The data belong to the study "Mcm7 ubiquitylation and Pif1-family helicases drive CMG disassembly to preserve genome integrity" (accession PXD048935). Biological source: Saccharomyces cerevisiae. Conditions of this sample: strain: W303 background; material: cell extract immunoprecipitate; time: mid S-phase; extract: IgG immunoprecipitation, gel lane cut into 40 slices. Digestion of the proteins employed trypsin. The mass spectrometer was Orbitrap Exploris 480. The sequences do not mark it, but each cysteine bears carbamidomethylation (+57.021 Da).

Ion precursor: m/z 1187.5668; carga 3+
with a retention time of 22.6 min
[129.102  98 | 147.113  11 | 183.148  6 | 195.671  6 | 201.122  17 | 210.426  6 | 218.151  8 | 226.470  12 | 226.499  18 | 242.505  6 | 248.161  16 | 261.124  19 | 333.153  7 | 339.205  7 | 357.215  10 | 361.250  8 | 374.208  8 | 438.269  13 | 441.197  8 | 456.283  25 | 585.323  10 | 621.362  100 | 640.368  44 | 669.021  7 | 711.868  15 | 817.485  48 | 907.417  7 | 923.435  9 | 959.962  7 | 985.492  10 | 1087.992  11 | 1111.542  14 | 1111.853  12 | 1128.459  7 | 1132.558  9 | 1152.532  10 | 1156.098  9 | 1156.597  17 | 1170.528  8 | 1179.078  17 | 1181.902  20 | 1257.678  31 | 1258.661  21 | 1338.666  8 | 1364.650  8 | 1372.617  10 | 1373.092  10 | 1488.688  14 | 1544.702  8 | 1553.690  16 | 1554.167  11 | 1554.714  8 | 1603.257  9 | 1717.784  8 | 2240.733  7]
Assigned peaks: y_1-H2O = 129.102 | y_1 = 147.113 | a_2 = 201.122 | y_2 = 248.161 | int PY = 261.124 | b_3-H2O = 339.205 | b_3 = 357.215 | y_3 = 361.250 | int PYI = 374.208 | b_4-H2O = 438.269 | int PEVD = 441.197 | b_4 = 456.283 | b_5 = 585.323 | y_5 = 621.362 | y_7 = 817.485 | b_9 = 985.492 | b_20^2 = 1087.992 | b_21^2 = 1152.532 | p-NH3^3 = 1181.902 | y_11 = 1257.678 | b_25^2 = 1372.617 | y_27^2 = 1488.688 | y_28-NH3^2 = 1544.702
Top candidate: EVKVEGEDVEMTDEGAKAEQEPEVDPVPYITK
Estimated confidence: 0.90
Modified residues: none
Precursor error: +0.6 ppm
Matched intensity: 59%
Bonds covered: 11 of 31
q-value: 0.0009
Source protein: Cell division control protein 48 (CDC48, P25694)
Species: Saccharomyces cerevisiae
Precursor neutral mass: 3559.679 Da
Stretches of unproven order: E1-K3, G6-V9, E10-Q20, P22-D25, P26-V27, P28-Y29